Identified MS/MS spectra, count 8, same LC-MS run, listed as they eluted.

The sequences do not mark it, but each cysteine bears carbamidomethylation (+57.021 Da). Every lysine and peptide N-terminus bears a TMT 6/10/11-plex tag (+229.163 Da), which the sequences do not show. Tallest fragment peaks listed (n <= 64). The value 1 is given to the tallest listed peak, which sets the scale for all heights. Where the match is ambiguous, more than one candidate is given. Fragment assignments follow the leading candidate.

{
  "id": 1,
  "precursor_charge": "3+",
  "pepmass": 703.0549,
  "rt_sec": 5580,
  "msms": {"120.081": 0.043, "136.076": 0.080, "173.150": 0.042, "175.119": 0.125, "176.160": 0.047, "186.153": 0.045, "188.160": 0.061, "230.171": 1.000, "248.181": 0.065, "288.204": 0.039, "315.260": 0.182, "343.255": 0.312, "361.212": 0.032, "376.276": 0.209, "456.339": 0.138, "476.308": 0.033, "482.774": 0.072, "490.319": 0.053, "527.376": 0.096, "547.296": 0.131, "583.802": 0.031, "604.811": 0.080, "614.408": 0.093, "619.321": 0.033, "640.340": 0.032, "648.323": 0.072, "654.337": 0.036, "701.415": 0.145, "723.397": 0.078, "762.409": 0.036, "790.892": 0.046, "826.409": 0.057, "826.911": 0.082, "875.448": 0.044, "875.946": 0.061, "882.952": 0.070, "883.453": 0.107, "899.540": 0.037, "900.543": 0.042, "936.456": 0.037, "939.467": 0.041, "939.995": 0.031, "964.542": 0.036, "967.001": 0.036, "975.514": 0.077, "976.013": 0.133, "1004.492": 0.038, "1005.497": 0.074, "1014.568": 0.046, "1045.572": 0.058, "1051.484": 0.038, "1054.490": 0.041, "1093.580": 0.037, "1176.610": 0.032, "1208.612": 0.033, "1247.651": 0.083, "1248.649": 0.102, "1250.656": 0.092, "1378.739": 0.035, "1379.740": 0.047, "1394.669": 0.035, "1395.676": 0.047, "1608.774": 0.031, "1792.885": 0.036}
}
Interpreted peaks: y1 +K = 376.276; y6 = 1014.568; y8 +FS = 1248.649; y12²⁺ = 826.409; y13²⁺ +L = 882.952; b1 +L = 343.255; b2 +L = 456.339; b10 = 1378.739; a1 = 315.260; Imm-F = 120.081; intact tag = 230.171; y12²⁺ isotope = 826.911; y13²⁺ isotope = 883.453; b10 isotope = 1379.740
What it could be:
* LLMQGSFSVWTDHK, highly likely, 90%
Calculated mass: 2106.1338 Da
From protein: Guanine nucleotide exchange factor DBS (Mcf2l, Q64096)
Organism: Mus musculus
Neutral mass: 2106.143 Da

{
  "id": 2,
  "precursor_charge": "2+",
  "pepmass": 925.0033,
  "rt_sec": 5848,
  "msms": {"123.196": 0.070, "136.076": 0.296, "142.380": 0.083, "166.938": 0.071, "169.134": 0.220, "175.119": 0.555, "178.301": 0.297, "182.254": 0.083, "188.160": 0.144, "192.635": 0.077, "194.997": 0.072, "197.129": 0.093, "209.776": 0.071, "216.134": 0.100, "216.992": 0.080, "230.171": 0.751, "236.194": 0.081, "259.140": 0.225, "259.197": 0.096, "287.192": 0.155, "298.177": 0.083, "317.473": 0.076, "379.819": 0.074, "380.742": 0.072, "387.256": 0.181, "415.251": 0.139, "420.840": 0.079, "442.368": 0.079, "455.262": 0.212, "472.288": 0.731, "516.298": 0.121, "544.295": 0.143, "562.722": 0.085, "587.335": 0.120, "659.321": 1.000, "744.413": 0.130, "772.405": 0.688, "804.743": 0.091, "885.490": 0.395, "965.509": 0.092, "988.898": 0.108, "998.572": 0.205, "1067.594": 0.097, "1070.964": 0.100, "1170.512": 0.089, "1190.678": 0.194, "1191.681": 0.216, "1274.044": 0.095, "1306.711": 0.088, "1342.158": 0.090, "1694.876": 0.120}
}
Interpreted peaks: y1 +R = 175.119; y4 +PVT = 472.288; y10 = 1190.678; b1 +G = 287.192; b2 +Q = 415.251; b3 +E = 544.295; b4 +D = 659.321; b5 +L = 772.405; b6 +I = 885.490; b7 +L = 998.572; y2-NH3 = 259.140; y4-NH3 = 455.262; y10-NH3²⁺ = 587.335; b8-H2O = 1067.594; a1 = 259.197; a2 = 387.256; a3 = 516.298; a5 = 744.413; internal PV-CO = 169.134; internal PV = 197.129; internal PVT = 298.177; Imm-Y = 136.076; intact tag = 230.171; y10 isotope = 1191.681
What it could be:
* GQEDLILSYEPVTR, almost certain, 99%
Calculated mass: 1847.9832 Da
From protein: Disks large homolog 2 (Dlg2, Q91XM9)
Organism: Mus musculus
Neutral mass: 1847.992 Da

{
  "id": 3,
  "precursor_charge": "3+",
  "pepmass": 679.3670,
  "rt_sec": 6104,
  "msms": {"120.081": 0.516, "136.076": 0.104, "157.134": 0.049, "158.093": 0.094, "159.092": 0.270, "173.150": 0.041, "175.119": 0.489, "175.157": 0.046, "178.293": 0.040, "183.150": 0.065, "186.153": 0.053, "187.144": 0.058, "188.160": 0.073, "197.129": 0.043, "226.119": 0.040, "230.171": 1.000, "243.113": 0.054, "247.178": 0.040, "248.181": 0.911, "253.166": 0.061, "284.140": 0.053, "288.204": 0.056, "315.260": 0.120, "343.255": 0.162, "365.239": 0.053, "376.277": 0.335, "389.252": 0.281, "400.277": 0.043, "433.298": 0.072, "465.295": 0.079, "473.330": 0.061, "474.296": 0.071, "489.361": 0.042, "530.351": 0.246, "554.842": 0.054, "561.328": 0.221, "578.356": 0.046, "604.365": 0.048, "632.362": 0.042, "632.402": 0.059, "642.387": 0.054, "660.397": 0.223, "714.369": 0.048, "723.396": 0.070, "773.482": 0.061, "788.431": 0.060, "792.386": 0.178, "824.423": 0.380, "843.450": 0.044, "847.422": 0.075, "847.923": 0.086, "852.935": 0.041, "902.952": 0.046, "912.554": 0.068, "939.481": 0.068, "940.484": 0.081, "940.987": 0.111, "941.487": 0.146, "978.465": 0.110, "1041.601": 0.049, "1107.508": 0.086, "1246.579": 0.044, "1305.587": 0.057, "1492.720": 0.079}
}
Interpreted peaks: y1 +R = 175.119; y2 +L = 288.204; y3 +T = 389.252; y8 = 792.386; y9 +W = 978.465; y10 +E = 1107.508; y15²⁺ = 847.422; b1 +I = 343.255; b2 +M = 474.296; b3 +S = 561.328; b4 +V = 660.397; b5 +I = 773.482; b6²⁺ +R = 465.295; b11²⁺ = 723.396; b13²⁺ +SD = 824.423; y1-NH3 = 158.093; y11-NH3 = 1246.579; b4-H2O = 642.387; b6-NH3 = 912.554; b7-NH3 = 1041.601; a1 = 315.260; a4 = 632.402; Imm-W = 159.092; intact tag = 230.171; y15²⁺ isotope = 847.923
What it could be:
* IMSVIREWGSGSDTLR, almost certain, 99%
Calculated mass: 2035.0723 Da
From protein: Sarcoplasmic/endoplasmic reticulum calcium ATPase 2 (Atp2a2, O55143)
Organism: Mus musculus
Neutral mass: 2035.079 Da

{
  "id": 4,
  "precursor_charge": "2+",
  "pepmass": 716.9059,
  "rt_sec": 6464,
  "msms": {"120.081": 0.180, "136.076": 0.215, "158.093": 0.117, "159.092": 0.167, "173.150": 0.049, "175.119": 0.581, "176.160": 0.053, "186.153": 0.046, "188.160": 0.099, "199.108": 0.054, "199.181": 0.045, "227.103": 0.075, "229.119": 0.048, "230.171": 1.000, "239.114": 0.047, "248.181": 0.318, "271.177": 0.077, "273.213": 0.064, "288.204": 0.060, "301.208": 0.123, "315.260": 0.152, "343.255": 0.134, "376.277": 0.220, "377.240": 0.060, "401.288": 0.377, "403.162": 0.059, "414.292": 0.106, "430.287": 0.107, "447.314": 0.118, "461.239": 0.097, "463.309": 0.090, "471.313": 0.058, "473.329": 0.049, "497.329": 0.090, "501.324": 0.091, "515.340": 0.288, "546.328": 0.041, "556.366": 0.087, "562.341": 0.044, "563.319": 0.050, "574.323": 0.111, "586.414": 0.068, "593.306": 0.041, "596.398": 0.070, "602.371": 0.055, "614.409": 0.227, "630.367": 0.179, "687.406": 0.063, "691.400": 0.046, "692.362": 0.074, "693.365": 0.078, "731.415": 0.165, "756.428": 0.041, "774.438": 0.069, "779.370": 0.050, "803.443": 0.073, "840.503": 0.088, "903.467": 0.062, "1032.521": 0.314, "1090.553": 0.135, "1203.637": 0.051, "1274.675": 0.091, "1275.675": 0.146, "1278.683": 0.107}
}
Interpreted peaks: y1 +R = 175.119; y2 +L = 288.204; y3 +L = 401.288; y6 +TWD = 803.443; y9 +SAE = 1090.553; b1 +L = 343.255; b2 +S = 430.287; b3 +A = 501.324; b4 +E = 630.367; b5 +T = 731.415; b7 +WD = 1032.521; y1-NH3 = 158.093; y2-NH3 = 271.177; a1 = 315.260; a3 = 473.329; a4 = 602.371; internal TWD = 403.162; Imm-W = 159.092; intact tag = 230.171
What it could be:
* LSAETWDLLR, almost certain, 99%
Calculated mass: 1431.7925 Da
From protein: G-protein-signaling modulator 1 (Gpsm1, Q6IR34)
Organism: Mus musculus
Neutral mass: 1431.797 Da

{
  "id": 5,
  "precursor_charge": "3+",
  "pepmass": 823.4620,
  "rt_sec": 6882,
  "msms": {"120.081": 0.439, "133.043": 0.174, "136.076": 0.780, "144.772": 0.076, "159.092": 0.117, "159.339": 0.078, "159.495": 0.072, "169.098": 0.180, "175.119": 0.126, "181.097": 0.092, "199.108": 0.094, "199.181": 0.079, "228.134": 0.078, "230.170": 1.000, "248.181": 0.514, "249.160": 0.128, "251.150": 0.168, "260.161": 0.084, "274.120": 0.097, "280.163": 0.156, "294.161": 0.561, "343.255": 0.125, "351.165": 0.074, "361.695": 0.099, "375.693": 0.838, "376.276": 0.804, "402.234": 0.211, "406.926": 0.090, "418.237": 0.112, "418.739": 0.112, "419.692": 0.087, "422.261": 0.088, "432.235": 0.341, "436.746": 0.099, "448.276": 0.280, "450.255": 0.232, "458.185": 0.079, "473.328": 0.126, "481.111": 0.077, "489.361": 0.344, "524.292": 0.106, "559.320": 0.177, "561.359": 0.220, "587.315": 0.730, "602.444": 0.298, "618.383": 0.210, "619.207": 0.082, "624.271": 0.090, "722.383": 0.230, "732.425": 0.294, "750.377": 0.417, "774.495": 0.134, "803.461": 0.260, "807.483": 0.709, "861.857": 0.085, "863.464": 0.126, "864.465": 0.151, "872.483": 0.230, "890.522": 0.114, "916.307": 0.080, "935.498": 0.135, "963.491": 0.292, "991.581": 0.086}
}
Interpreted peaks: y1 +K = 376.276; y2 +L = 489.361; y3 +L = 602.444; y5 +GD = 774.495; y13²⁺ = 803.461; b2 +GY = 450.255; b3 +H = 587.315; b3²⁺ = 294.161; b4 +Y = 750.377; b4²⁺ = 375.693; b5 +I = 863.464; b5²⁺ = 432.235; b7²⁺ +IA = 524.292; y6-NH3²⁺ = 436.746; a2 = 422.261; a3 = 559.320; a4 = 722.383; internal NL = 228.134; Imm-F = 120.081; Imm-Y = 136.076; intact tag = 230.170
What it could be:
* GYHYIIANLGFTDGDLLK, almost certain, 99%
Calculated mass: 2467.3517 Da
From protein: Glutamate receptor 2 (Gria2, P23819)
Organism: Mus musculus
Neutral mass: 2467.364 Da

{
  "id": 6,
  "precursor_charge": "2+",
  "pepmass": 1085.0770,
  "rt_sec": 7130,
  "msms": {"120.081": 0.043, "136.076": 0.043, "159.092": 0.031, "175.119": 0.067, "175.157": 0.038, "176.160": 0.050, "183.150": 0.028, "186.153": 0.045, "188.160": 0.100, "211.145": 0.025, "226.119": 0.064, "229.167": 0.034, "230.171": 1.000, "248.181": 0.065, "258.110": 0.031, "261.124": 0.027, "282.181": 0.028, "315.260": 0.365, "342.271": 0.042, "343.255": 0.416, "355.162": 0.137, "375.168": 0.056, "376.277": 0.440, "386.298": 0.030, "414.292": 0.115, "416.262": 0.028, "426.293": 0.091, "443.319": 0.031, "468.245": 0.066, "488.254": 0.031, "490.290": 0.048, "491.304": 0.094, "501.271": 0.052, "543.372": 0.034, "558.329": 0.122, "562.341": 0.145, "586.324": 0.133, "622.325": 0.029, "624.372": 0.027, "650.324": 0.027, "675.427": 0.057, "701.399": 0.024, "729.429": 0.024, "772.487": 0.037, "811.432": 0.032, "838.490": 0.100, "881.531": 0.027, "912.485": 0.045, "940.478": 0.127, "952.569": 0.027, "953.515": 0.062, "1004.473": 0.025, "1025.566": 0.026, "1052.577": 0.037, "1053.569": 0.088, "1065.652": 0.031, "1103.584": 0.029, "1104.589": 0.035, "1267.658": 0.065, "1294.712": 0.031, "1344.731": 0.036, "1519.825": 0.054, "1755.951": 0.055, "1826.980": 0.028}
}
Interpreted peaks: y1 +K = 376.277; y2 +D = 491.304; y3 +A = 562.341; y4 +I = 675.427; y5 +Y = 838.490; y6 +D = 953.515; y7 +V = 1052.577; y9 +EI = 1294.712; y11 +PQ = 1519.825; b1 +L = 343.255; b2 +M[+15.9949] = 490.290; b3 +C = 650.324; b6 +PQE = 1004.473; b2-CH4SO = 426.293; b3-CH4SO = 586.324; b5-CH4SO = 811.432; b6-CH4SO = 940.478; b7-CH4SO = 1053.569; b9-CH4SO = 1267.658; a1 = 315.260; a3 = 622.325; internal PQE = 355.162; internal PQEI = 468.245; Imm-Y = 136.076; intact tag = 230.171
What it could be:
* LM[+15.9949]CPQEIVDYIADK, almost certain, 99%
Calculated mass: 2168.1263 Da
From protein: Acyl carrier protein, mitochondrial (Ndufab1, Q9CR21)
Organism: Mus musculus
Neutral mass: 2168.139 Da
Looks chimeric with: IAPLAEGALPYNLAELQR (2+, m/z 1084.62): y1 = 175.119; b2 = 414.292; y3 = 416.262; y6 = 729.429; b7 = 881.531; b8 = 952.569; b9 = 1065.652; y9 = 1103.584; y12 = 1344.731

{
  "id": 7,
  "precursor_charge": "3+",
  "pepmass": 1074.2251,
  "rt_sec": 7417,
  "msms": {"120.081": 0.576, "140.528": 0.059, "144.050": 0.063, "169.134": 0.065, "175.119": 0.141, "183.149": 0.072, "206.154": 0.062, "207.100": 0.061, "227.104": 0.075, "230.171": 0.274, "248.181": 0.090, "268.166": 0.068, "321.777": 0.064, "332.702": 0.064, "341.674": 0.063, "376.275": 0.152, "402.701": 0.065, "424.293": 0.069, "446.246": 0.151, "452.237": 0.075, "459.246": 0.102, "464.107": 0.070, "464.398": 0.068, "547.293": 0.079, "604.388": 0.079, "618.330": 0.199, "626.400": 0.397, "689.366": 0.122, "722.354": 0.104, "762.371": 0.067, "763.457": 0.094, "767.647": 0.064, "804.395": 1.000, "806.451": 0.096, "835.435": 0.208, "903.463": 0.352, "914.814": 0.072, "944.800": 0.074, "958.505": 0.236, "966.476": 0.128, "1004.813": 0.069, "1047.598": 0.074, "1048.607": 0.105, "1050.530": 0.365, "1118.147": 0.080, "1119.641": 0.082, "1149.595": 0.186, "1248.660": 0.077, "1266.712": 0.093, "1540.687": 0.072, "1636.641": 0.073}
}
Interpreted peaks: y1 +R = 175.119; y6 = 626.400; y7 +H = 763.457; y10 +GQV = 1047.598; b2 +TD = 446.246; b3 +T = 547.293; b4 +A = 618.330; b5 +A = 689.366; b6 +D = 804.395; b7 +V = 903.463; b8 +F = 1050.530; b9 +V = 1149.595; b10 +V = 1248.660; internal PAV = 268.166; Imm-F = 120.081; intact tag = 230.171
What it could be:
* TDTAADVFVVFTDNETFAGQVHPAVALR, highly likely, 90%
Calculated mass: 3219.6403 Da
From protein: RNA-binding protein Ro60 (RO60, O08848)
Organism: Mus musculus
Neutral mass: 3219.653 Da

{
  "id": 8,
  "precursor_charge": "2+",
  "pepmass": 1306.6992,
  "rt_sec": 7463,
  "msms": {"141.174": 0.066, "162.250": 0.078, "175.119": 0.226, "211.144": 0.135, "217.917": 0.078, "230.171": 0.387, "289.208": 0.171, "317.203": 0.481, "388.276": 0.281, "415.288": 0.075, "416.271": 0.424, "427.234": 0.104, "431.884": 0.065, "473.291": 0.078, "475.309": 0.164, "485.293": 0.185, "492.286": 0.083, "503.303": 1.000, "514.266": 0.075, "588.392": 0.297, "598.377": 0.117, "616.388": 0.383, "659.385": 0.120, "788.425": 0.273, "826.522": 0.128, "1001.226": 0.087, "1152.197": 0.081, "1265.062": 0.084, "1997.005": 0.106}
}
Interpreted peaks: y1 +R = 175.119; y6 = 659.385; y7 +E = 788.425; y18 = 1997.005; b1 +S = 317.203; b2 +V = 416.271; b3 +S = 503.303; b4 +L = 616.388; b6 +PI = 826.522; b3-H2O = 485.293; b4-H2O = 598.377; a1 = 289.208; a2 = 388.276; a3 = 475.309; a4 = 588.392; internal LP = 211.144; intact tag = 230.171
What it could be:
* SVSLPIFSSFVTSQDENAVSLR, highly likely, 90%
Calculated mass: 2611.3696 Da
From protein: Ribosomal L1 domain-containing protein 1 (Rsl1d1, Q8BVY0)
Organism: Mus musculus
Neutral mass: 2611.384 Da

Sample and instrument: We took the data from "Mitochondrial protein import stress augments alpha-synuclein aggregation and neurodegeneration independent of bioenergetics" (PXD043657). The material is from Mus musculus. Sample details: material: spinal cord, Triton X-100 insoluble fraction; extract: 0.5% Triton X-100 insoluble fraction. Protein digestion was performed with trypsin. Data acquired on Orbitrap Fusion Lumos.